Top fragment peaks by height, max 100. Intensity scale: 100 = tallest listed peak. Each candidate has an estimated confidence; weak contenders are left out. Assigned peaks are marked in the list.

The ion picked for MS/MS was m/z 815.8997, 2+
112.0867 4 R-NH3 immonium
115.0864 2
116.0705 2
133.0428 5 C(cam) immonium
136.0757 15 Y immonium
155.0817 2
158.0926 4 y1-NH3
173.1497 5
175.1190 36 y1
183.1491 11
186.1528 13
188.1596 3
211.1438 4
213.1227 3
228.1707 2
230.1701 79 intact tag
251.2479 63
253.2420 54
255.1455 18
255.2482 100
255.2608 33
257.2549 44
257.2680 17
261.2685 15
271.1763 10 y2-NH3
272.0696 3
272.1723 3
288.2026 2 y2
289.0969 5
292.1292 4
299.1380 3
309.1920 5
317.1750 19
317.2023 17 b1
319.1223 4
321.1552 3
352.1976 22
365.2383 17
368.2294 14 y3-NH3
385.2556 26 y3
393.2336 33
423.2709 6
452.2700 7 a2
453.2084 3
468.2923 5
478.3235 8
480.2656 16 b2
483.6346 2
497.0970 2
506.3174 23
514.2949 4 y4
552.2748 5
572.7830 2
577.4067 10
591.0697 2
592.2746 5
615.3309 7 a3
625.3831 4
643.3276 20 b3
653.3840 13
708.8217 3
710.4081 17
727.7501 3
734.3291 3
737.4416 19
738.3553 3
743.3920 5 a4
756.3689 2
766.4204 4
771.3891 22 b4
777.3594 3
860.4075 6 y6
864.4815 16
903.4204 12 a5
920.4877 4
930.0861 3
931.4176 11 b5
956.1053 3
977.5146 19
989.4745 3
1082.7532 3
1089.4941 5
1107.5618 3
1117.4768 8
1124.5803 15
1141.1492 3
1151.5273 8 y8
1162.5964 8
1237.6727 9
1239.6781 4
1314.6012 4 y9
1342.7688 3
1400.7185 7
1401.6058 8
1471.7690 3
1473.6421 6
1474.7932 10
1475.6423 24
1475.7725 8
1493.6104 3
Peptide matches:
1. [+229.1629]-SYYQC[+57.0215]WEPLR [almost certain]
Modifications: a TMT 6/10/11-plex tag on the N-terminus and carbamidomethylation on C5 | Monoisotopic mass: 1629.7813 Da | From protein: Homogentisate 1,2-dioxygenase (A0A3Q2CKA6) | Protein positions: 422-431 | Species: Cyprinodon variegatus
Likely co-fragmented peptide: [+229.1629]-YLFGPGPSNVPPR, charge 2, m/z 815.45; its peaks: 272.17 is y2, 468.29 is y4, 506.32 is b2, 653.38 is b3, 710.41 is b4, 766.42 is y7, 864.48 is b6, 977.51 is y10, 1124.58 is y11, 1237.67 is y12

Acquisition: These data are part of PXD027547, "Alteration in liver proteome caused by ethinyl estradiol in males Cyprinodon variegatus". Source organism: Cyprinodon variegatus. The sample: run type: fraction series; material: liver; sex: male; TMT mix: 5 ethinyl estradiol 100 ng/L pools and 5 solvent control (DMSO) pools; time: 7 days exposure. Proteins were proteolysed with trypsin. Note that the instrument was LTQ Orbitrap Elite.